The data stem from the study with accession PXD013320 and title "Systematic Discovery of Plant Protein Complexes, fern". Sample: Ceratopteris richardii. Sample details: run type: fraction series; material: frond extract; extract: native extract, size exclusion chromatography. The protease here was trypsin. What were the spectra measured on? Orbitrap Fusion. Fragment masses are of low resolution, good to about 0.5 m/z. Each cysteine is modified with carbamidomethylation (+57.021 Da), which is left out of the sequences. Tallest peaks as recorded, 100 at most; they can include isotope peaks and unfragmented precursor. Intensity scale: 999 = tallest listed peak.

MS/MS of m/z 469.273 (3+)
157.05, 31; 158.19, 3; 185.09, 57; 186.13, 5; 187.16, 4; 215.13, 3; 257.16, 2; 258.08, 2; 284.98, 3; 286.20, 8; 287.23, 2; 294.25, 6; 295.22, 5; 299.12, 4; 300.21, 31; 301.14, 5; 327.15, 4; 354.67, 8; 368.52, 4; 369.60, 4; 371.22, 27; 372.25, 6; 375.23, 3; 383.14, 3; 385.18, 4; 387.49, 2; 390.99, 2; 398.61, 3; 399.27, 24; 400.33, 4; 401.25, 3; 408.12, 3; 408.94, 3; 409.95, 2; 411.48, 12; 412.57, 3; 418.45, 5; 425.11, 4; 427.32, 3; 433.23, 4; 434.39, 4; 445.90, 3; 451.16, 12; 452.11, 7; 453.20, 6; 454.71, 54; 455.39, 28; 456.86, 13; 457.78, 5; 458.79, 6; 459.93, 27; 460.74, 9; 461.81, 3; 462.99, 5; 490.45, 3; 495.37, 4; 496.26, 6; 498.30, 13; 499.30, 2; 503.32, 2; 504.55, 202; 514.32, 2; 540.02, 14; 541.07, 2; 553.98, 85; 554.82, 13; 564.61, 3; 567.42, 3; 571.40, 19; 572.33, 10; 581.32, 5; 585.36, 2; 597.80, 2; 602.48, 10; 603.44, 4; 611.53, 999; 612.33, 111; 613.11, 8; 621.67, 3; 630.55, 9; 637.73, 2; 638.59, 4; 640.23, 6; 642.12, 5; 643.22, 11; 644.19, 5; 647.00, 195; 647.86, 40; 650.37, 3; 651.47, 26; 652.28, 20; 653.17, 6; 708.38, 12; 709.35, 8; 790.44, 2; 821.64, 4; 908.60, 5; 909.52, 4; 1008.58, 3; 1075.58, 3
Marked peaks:
454.71 → y8++
504.55 → y9++ +V
553.98 → y10++ +V
611.53 → y11++ +D
647.00 → y12++ +A
185.09 → b2 +LA
300.21 → b3 +D
399.27 → b4 +V
157.05 → a2
371.22 → a4
400.33 → b4 M+1
Best match: LADVVSLHPVLDK (0.99)
Molecular formula: C64H108N16O19 | Monoisotopic mass: 1404.7977 Da | Share of listed intensity explained: 71% | Backbone bonds with an ion: 5 of 12 | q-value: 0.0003 | Protein: glycerate dehydrogenase (KP509_01G038500, A0A8T2VJ06) | Location: 237-249 | Neutral mass: 1404.797 Da